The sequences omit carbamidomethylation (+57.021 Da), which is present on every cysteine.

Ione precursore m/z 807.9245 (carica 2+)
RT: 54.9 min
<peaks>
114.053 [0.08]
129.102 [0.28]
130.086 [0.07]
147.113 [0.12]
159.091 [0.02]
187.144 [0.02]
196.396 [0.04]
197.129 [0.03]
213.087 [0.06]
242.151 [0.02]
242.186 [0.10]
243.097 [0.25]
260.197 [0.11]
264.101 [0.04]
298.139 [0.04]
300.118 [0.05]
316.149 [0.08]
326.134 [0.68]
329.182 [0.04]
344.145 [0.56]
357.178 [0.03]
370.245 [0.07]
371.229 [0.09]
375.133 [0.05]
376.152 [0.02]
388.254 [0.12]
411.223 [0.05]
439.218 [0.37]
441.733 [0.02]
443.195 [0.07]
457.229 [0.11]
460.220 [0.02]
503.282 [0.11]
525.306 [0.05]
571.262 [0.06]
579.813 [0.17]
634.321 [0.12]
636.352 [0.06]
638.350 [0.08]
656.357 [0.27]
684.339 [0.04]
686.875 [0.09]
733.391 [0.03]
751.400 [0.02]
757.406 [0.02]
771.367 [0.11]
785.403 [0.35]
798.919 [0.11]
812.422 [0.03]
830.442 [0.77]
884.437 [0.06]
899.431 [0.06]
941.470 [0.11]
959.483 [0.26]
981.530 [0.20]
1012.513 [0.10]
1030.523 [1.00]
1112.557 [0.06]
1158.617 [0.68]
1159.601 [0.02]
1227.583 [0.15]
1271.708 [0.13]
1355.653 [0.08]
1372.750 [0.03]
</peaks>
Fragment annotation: b1 (114.053) | y1-H2O (129.102) | y1-NH3 (130.086) | y1 (147.113) | internal-PV (197.129) | internal-QL (242.151) | y2-H2O (242.186) | b2 (243.097) | y2 (260.197) | internal-AEP (298.139) | a3 (316.149) | b3-H2O (326.134) | internal-KAE (329.182) | b3 (344.145) | internal-DQL (357.178) | y3-H2O (370.245) | y3-NH3 (371.229) | internal-MDQ (375.133) | y3 (388.254) | b4-H2O (439.218) | b8(2+) (441.733) | internal-PVMD (443.195) | b4 (457.229) | y4 (503.282) | y10(2+) (579.813) | y5 (634.321) | y11(2+) (636.352) | b6-H2O (638.350) | b6 (656.357) | internal-PVMDQL (684.339) | y12(2+) (686.875) | y6 (733.391) | y13(2+) (751.400) | a7 (757.406) | b7 (785.403) | precursor-H2O(2+) (798.919) | y7-H2O (812.422) | y7 (830.442) | y8-H2O (941.470) | y8 (959.483) | b9 (981.530) | y9-H2O (1012.513) | y9 (1030.523) | b10 (1112.557) | y10 (1158.617) | b11 (1227.583) | y11 (1271.708) | b12 (1355.653) | y12 (1372.750)
Candidates:
- [Acetyl]-AETIKAEPVMDQLK (prob. 0.99)
Modified residues: acetylation on the N-terminus
Theoretical neutral mass: 1613.8335 Da
Mass error: +0.6 ppm
Organism: Sordaria macrospora
Neutral mass: 1613.834 Da
Residues the ladder does not order: none

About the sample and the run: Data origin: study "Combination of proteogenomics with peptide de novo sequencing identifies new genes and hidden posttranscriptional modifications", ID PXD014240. The sample is from Sordaria macrospora. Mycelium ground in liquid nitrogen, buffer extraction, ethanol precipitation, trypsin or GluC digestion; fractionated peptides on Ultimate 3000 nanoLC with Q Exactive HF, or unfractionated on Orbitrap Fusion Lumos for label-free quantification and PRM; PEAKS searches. Sample conditions: strain: R19027 (wild type); genotype: wild type; genome: PRJNA391581; material: mycelium; time: 7 days; medium: BMM liquid medium; method: trypsin digestion, pH 8. Proteins were cut into peptides with trypsin.